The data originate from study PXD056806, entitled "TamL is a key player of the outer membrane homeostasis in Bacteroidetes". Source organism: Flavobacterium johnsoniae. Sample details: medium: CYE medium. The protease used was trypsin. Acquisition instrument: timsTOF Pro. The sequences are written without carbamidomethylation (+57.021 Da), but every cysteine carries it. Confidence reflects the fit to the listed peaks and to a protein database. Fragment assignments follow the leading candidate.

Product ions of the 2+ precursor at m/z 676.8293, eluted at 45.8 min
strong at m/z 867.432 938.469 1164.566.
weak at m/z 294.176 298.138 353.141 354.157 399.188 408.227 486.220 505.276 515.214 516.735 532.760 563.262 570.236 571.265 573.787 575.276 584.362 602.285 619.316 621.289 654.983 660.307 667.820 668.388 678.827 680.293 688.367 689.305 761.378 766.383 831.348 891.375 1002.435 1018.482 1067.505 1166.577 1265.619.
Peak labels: 294.176 (y2+ +FK), 408.227 (y3+ +N), 505.276 (y4+ +P), 619.316 (y5+ +N), 766.383 (y6+ +F), 867.432 (y7+ +T), 938.469 (y8+ +A), 1067.505 (y9+ +E), 1164.566 (y10+ +P), 1265.619 (y11+ +T), 486.220 (b5+), 602.285 (y5-NH3+), 573.787 (y10-H2O++), 831.348 (b8-NH3+), 667.820 (prec-H2O++), 298.138 (internal PEA), 399.188 (internal TPEA)
Best match: STPEATFNPNFK (0.99)
PTMs: none; Elemental formula: C61H89N15O20; Mass error: +2.4 ppm; Bond coverage: 10 of 11; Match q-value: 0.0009; Species: Flavobacterium johnsoniae; Precursor neutral mass: 1351.644 Da; Order taken from the database: F11-K12